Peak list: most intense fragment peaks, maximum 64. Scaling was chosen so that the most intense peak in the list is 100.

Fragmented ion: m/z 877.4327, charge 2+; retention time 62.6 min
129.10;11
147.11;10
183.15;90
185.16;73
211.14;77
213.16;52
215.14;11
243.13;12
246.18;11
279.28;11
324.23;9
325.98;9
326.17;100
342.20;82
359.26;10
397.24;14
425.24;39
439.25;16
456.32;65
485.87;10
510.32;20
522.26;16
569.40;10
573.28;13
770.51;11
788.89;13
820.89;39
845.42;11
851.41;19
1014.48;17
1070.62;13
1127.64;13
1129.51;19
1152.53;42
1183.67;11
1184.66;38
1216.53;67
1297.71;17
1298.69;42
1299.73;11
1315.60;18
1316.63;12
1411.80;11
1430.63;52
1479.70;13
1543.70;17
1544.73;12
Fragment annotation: y1 +K = 147.11; y4 +DM[Oxidation]I = 522.26; y7 +TLD = 851.41; y8 +Y = 1014.48; y9 +D = 1129.51; y10 +S = 1216.53; y11 +V = 1315.60; y12 +D = 1430.63; y13 +L = 1543.70; y14²⁺ +P = 820.89; b2 +IP = 211.14; b3 +L = 324.23; b4 +D = 439.25; y1-H2O = 129.10; y5-CH4SO = 573.28; y10-CH4SO = 1152.53; y14-CH4SO²⁺ = 788.89; a2 = 183.15; internal-PLD = 326.17; internal-PLDV = 425.24
Candidates:
#1 IPLDVSDYTLDDM[Oxidation]IK [0.99]
Modified residues: oxidation on M13
Chemical formula: C77H124N16O28S
Theoretical neutral mass: 1752.8492 Da
Precursor error: +1.0 ppm
Bond coverage: 10 of 14
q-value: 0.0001
Protein match: RNA annealing protein YRA2 (YRA2, P36036)
Residues: 71-85
Another precursor seems to contribute: VIEINGGNADISLPIVK, 2+, precursor 876.50. Ions: b2 = 213.16; y2 = 246.18; b3 = 342.20; y4 = 456.32; y5 = 569.40; y12 = 1183.67; y13 = 1297.71

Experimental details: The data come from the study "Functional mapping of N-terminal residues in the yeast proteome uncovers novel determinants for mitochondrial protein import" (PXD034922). The sample was taken from Saccharomyces cerevisiae. The sample: strain: BY4741; material: cells; genotype: NAT3-protein A tagged; treatment: bait Nat3p (NatB); extract: IgG affinity purification of translating ribosomes (sel-TRAP). Digestion enzyme: trypsin. Mass spectrometer Q Exactive, fragmentation HCD.